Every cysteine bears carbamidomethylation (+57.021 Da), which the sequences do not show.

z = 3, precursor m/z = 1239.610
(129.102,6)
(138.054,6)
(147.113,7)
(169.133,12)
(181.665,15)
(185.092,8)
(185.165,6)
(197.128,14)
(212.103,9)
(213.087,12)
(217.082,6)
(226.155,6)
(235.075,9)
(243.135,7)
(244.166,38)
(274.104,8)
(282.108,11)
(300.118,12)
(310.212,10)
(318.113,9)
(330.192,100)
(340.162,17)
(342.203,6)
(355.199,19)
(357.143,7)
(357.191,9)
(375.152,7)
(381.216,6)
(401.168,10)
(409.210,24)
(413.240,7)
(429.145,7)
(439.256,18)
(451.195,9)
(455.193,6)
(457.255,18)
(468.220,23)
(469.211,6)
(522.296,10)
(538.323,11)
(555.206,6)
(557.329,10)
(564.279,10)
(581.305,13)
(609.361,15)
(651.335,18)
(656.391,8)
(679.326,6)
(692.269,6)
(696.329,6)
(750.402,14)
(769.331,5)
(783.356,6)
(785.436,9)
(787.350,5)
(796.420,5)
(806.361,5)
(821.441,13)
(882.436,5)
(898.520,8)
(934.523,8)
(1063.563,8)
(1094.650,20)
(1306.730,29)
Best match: DTTTGDTLSDPNQQIVLESM[Oxidation]TFPDPVIEVAIEPK
Confidence: fairly confident
Modifications: oxidation on M20
Monoisotopic mass: 3715.8026 Da
Species: Mycobacterium tuberculosis
Ion assignments: 129.102 y1-18, 147.113 y1, 217.082 b2, 226.155 y2-18, 244.166 y2, 274.104 internal TGD, 300.118 b3-18, 310.212 internal PVI, 340.162 internal PNQ, 342.203 internal VLE, 355.199 y3-18, 375.152 internal TTGD, 401.168 b4-18, 409.210 internal PDPV, 413.240 internal IEVA, 439.256 internal PVIE, 468.220 internal PNQQ, 522.296 internal PDPVI, 538.323 internal PVIEV, 557.329 y5, 581.305 internal PNQQI, 609.361 internal PVIEVA, 651.335 internal PDPVIE, 656.391 y6, 692.269 b7, 785.436 y7, 787.350 b8-18, 898.520 y8, 1094.650 y10, 1306.730 y12

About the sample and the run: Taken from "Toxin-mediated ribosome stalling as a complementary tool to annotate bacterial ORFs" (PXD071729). Biological source: Mycobacterium tuberculosis H37Rv. The peptides come from proteins digested with trypsin. Which instrument? Orbitrap Eclipse.